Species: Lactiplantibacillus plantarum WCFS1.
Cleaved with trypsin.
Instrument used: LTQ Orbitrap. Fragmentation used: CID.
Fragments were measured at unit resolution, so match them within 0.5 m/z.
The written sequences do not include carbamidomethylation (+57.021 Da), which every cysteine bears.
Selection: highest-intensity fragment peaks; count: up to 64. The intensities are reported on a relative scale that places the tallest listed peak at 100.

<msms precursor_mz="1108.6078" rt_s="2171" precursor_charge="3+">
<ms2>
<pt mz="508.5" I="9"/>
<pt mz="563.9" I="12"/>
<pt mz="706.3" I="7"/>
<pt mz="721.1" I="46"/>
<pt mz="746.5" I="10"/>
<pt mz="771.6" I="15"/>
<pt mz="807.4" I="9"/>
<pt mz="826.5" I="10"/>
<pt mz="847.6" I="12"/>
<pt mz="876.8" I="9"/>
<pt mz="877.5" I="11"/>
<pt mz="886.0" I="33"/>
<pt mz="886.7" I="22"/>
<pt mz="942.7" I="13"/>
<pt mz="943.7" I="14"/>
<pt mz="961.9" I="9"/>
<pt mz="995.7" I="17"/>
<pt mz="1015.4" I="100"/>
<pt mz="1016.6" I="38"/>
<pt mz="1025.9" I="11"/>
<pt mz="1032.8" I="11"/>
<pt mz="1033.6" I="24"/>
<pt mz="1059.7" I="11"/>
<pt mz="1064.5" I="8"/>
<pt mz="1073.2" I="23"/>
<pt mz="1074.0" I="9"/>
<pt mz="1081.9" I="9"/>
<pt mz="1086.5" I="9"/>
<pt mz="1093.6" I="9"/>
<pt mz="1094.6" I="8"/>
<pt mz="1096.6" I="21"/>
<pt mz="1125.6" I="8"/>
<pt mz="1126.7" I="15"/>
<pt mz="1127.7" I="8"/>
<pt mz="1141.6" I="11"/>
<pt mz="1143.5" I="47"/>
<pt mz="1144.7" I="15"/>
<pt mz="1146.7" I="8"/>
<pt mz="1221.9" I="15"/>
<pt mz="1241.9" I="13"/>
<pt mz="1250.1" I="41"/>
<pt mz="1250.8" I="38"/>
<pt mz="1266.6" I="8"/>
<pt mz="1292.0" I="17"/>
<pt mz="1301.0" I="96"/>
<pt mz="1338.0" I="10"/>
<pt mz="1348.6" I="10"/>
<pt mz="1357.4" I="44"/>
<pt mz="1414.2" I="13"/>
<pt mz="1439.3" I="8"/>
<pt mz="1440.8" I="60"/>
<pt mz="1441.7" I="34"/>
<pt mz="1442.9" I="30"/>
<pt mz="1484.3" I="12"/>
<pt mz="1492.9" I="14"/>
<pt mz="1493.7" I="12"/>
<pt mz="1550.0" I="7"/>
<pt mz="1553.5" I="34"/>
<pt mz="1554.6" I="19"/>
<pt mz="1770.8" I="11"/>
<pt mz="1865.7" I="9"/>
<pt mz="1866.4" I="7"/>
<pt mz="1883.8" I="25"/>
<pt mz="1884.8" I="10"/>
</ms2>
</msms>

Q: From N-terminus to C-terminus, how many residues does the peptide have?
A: Its length is 32 residues.

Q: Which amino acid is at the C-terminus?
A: Arginine, written R.

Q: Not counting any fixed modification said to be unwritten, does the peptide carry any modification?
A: The answer is no.

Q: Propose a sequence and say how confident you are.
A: LLLTGLLTGCHSATDTQTPTVQPATSKVSAVR - confident, 99%

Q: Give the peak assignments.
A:
  508.5 y10 2+
  706.3 b7-H2O
  721.1 y14 2+
  771.6 y15 2+
  807.4 b8-H2O
  826.5 y16-H2O 2+
  886.0 y17 2+
  943.7 y18 2+
  961.9 y28 3+
  995.7 y29 3+
  1015.4 y10
  1073.2 y21 2+
  1125.6 y11-H2O
  1141.6 y22 2+
  1143.5 y11
  1144.7 y11 M+1
  1146.7 b22-NH3 2+
  1221.9 y23 2+
  1250.1 y24 2+
  1266.6 b12
  1301.0 y25 2+
  1348.6 y26-NH3 2+ or y26-H2O 2+
  1357.4 y26 2+
  1414.2 y27 2+
  1440.8 y14
  1441.7 y14 M+1
  1492.9 y29 2+
  1553.5 b15
  1554.6 b15 M+1
  1770.8 y17
  1883.8 b18
  1884.8 b18 M+1

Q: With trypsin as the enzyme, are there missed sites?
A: 1 found, after K27.

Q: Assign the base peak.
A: The peak at m/z 1015.4 is y10: the last 10 residues (PATSKVSAVR), charge 1+.

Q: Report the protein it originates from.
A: Lipoprotein (lp_2934, F9US19), residues 11 to 42.